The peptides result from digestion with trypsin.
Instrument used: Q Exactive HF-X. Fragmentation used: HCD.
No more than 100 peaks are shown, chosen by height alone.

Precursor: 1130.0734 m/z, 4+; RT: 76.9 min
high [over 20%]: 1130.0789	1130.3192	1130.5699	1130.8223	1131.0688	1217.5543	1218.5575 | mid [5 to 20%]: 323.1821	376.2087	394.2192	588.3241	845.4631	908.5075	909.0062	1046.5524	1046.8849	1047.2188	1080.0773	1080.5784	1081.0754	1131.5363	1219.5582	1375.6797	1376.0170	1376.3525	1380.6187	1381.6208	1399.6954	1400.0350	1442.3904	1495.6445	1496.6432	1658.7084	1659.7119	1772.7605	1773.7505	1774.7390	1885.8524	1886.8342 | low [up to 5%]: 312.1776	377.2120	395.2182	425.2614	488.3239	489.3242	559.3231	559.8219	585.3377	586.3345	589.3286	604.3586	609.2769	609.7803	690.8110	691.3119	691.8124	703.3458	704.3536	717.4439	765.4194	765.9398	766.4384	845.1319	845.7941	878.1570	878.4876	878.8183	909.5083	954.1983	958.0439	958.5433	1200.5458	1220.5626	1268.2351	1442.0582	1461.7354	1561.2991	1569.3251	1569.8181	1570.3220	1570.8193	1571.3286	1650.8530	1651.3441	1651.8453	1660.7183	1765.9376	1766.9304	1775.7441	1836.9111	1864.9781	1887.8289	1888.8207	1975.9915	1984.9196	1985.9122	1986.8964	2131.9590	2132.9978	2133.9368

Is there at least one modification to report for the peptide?
Modifications to report: none.

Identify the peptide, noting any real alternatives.
- HGKAPILIATDVASRGLDVEDVKFVINYDYPNSSEDYIHR | 0.99

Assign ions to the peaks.
312.1776 -> y2, 323.1821 -> b3, 376.2087 -> b4-H2O, 377.2120 -> b4-H2O isotope, 394.2192 -> b4, 425.2614 -> y3, 488.3239 -> internal-KFVI, 489.3242 -> internal-KFVI isotope, 559.3231 -> b11++, 559.8219 -> b11++ isotope, 588.3241 -> y4, 589.3286 -> y4 isotope, 604.3586 -> b6, 609.2769 -> y10++, 609.7803 -> y10++ isotope, 690.8110 -> y11++, 691.3119 -> y11++ isotope, 691.8124 -> y11++ 2nd isotope, 703.3458 -> y5, 704.3536 -> y5 isotope, 717.4439 -> b7, 765.9398 -> b15++, 766.4384 -> b15++ isotope, 845.1319 -> b24+++, 845.4631 -> b24+++ isotope, 845.7941 -> b24+++ 2nd isotope, 878.1570 -> b25+++, 878.4876 -> b25+++ isotope, 878.8183 -> b25+++ 2nd isotope, 908.5075 -> b18++, 909.0062 -> b18++ isotope, 909.5083 -> b18++ 2nd isotope, 958.0439 -> b19++, 958.5433 -> b19++ isotope, 1046.5524 -> b29+++, 1046.8849 -> b29+++ isotope, 1047.2188 -> b29+++ 2nd isotope, 1080.0773 -> b21++, 1080.5784 -> b21++ isotope, 1081.0754 -> b21++ 2nd isotope, 1130.0789 -> prec++++, 1217.5543 -> y10, 1218.5575 -> y10 isotope, 1219.5582 -> y10 2nd isotope, 1220.5626 -> y10 3rd isotope, 1380.6187 -> y11, 1381.6208 -> y11 isotope, 1495.6445 -> y12, 1496.6432 -> y12 isotope, 1569.3251 -> b29++, 1569.8181 -> b29++ isotope, 1570.3220 -> b29++ 2nd isotope, 1570.8193 -> b29++ 3rd isotope, 1650.8530 -> b30++, 1651.3441 -> b30++ isotope, 1651.8453 -> b30++ 2nd isotope, 1658.7084 -> y13, 1659.7119 -> y13 isotope, 1660.7183 -> y13 2nd isotope, 1772.7605 -> y14, 1773.7505 -> y14 isotope, 1774.7390 -> y14 2nd isotope, 1775.7441 -> y14 3rd isotope, 1885.8524 -> y15, 1984.9196 -> y16, 1985.9122 -> y16 isotope, 2131.9590 -> y17

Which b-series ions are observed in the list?
b3, b4, b6, b7, b11, b15, b18, b19, b21, b24, b25, b29 and b30.